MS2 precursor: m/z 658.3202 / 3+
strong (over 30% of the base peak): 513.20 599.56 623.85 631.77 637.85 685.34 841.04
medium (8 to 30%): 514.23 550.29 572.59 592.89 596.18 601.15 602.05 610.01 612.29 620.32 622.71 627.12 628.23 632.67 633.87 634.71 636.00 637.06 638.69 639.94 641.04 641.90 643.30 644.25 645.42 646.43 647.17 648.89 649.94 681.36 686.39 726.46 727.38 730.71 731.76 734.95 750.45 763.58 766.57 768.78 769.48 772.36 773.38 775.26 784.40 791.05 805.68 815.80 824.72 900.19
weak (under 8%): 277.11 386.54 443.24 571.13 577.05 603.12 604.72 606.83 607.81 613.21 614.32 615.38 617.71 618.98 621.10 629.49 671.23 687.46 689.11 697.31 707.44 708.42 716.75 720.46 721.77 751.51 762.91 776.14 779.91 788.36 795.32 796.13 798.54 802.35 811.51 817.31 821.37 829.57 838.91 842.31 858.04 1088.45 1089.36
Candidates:
1. (+57.02)-IILDC(+57.02)GEDDLC(+57.02)VPQLR | long shot, 10%
2. IILD(+57.02)C(+57.02)GEDDLC(+57.02)VPQLR | long shot, 5%
3. IILDC(+57.02)GED(+57.02)DLC(+57.02)VPQLR | long shot, 5%
4. IILDC(+57.02)GEDD(+57.02)LC(+57.02)VPQLR | long shot, 5%
5. other | likely, 75%
The fragments leave the site open.
Observed mass: 1971.939 Da
Explained peaks, taking the likeliest candidate: 513.20 [y4] | 514.23 [y4 M+1] | 612.29 [y5] | 622.71 [y10 2+] | 681.36 [b11 2+] | 772.36 [y6] | 773.38 [y6 M+1] | 900.19 [b15 2+] | 1088.45 [b9] | 1089.36 [b9 M+1]

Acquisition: The enzyme used for digestion was trypsin. Fragmentation: CID. Fragment tolerance: 0.5 m/z.